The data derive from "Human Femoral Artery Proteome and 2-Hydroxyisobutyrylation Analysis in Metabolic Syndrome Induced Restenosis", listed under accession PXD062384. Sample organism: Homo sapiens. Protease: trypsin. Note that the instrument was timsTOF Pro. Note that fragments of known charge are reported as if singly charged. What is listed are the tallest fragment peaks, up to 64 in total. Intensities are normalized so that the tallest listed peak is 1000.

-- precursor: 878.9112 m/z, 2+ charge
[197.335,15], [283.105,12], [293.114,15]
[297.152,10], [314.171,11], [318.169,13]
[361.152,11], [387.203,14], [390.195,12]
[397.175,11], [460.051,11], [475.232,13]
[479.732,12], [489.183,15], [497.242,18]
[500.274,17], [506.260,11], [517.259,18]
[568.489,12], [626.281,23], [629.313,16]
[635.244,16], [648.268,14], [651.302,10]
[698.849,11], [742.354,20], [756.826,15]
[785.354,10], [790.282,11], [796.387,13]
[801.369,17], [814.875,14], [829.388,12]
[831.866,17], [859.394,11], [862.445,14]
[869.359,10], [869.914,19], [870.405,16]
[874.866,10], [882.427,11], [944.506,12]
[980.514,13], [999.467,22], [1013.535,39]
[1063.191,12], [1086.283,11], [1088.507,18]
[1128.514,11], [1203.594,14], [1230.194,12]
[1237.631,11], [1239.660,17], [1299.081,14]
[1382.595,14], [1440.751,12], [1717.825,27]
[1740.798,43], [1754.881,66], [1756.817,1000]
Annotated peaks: 506.26 y4; 999.47 y8; 1128.51 y9 +E; 814.88 y13 2+; 500.27 b4; 629.31 b5 +E; 1088.51 b9; 626.28 b10 2+ +Y; 869.91 parent-H2O 2+; 870.41 parent-NH3 2+; 1756.82 parent
Top candidate: KLEEEEQAMYEMVK (confidence 0.90)
Modifications: none
Error: +1.1 ppm
Cleavages seen: 6 of 13
Source protein: LEM domain-containing protein 2 (LEMD2, Q8NC56)
Protein's organism: Homo sapiens
Order not shown by the fragments: L2-E4, Q7-M9, E11-K14